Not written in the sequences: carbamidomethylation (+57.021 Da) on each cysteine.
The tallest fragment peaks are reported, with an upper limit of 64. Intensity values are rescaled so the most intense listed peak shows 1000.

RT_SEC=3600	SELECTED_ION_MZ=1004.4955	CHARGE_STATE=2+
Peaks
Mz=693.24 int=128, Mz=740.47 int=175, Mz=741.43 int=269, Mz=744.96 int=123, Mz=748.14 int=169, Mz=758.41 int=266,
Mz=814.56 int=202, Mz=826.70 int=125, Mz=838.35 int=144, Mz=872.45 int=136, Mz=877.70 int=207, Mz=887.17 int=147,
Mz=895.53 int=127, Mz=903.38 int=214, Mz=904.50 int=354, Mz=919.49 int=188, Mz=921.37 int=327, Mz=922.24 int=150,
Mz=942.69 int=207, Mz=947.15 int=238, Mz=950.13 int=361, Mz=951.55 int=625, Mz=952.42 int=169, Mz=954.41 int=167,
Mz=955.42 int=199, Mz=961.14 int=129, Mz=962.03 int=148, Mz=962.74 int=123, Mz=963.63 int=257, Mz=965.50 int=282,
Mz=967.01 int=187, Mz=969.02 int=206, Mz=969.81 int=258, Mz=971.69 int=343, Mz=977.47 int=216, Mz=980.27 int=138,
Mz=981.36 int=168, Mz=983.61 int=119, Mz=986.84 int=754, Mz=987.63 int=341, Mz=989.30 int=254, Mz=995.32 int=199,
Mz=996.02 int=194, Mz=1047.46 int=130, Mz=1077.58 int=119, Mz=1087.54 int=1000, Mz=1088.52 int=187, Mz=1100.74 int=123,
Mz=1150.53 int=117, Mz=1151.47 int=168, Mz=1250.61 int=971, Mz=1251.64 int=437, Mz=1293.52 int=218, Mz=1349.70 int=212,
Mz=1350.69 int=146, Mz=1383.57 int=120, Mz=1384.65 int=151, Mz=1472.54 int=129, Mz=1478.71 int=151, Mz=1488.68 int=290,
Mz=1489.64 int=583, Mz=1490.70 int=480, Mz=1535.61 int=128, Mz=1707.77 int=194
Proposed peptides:
* NSVATGEVYPLELADSGASK (prob. 90%)
Chemical formula: C86H138N22O33 | Calculated mass: 2006.9797 Da | Error: -1.6 ppm | Explained intensity: 29% | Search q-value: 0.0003 | Observed mass: 2006.976 Da | Stretches of unproven order: N1-V3, A4-T5, P10-K20
Assignments:
1087.54	y11
1250.61	y12
1349.70	y13
1478.71	y14
1535.61	y15
1707.77	y17
758.41	b8
921.37	b9
741.43	b8-NH3
903.38	b9-H2O
922.24	b9+i
1088.52	y11+i
1251.64	y12+i
1350.69	y13+i

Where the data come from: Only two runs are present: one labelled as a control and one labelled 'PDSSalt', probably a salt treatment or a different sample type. Proteolytic enzyme: trypsin. These are CID spectra. Low-resolution MS/MS; allow 0.5 m/z on fragment masses.